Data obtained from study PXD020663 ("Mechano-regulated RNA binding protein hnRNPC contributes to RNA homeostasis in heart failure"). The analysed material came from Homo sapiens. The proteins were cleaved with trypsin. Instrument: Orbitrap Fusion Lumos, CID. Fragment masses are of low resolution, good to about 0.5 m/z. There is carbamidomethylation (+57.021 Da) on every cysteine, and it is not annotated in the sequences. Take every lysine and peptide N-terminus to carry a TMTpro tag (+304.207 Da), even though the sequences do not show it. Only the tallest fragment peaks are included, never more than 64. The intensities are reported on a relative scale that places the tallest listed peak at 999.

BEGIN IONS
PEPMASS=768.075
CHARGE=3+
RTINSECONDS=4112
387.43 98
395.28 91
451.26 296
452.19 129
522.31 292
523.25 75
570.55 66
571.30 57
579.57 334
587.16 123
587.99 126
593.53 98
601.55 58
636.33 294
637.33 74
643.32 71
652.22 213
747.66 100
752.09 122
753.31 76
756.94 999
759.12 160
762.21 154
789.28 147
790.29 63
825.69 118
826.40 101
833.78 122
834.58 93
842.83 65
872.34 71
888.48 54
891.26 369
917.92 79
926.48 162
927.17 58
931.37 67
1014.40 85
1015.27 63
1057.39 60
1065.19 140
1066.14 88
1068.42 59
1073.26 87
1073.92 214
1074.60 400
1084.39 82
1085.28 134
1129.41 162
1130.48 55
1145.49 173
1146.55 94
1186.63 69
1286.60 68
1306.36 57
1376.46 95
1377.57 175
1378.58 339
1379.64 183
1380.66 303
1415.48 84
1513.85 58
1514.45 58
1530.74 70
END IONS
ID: FNWYVDGVEVH[Oxidation]NAK (75%) / other (25%)
Precursor neutral mass: 2301.203 Da
Fragment assignments: y4++ = 395.28 | y1 = 451.26 | y2 = 522.31 | y2 iso1 = 523.25 | y12+++ = 579.57 | y8++ = 587.16 | y3 = 636.33 | y3 iso1 = 637.33 | b8++ = 643.32 | precursor-H2O+++ = 762.21 | y4 = 789.28 | y4 iso1 = 790.29 | b11++ = 833.78 | y5 = 888.48 | b12++ = 891.26 | b5 = 1014.40 | b5 iso1 = 1015.27 | b6 = 1129.41 | b6 iso1 = 1130.48 | b7 = 1186.63 | b10 = 1513.85